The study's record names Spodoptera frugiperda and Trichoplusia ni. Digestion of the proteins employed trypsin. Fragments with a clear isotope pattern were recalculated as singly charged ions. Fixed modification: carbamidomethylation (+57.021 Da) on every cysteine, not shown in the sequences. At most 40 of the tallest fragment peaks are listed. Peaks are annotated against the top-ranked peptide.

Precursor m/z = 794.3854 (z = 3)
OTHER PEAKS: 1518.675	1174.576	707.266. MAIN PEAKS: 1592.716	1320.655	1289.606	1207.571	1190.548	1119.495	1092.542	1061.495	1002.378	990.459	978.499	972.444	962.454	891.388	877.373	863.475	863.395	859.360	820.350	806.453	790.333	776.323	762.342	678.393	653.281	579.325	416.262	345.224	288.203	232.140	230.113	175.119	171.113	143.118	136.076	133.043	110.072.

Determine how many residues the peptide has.
A total of 22 residues.

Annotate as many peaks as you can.
175.119  y1
232.140  y2
345.224  y3
416.262  y4
579.325  y5
678.393  y6
806.453  y7
863.475  y8
978.499  y9
1092.542  y10
1207.571  y11
1320.655  y12
171.113  b2
653.281  b6
877.373  b8
990.459  b9
1061.495  b10
1174.576  b11
1289.606  b12
1518.675  b14
1190.548  y11-NH3
859.360  b8-H2O
972.444  b9-H2O
143.118  a2
110.072  immonium H
133.043  immonium C(cam)
136.076  immonium Y

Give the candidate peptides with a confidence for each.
{"VACGQHHSLALDNN[+0.9840]GQVYAIGR": "99%"}

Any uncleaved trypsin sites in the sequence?
The peptide contains none.

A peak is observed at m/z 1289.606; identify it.
m/z 1289.606 is due to b12, that is, the first 12 residues (VACGQHHSLALD), charge 1+.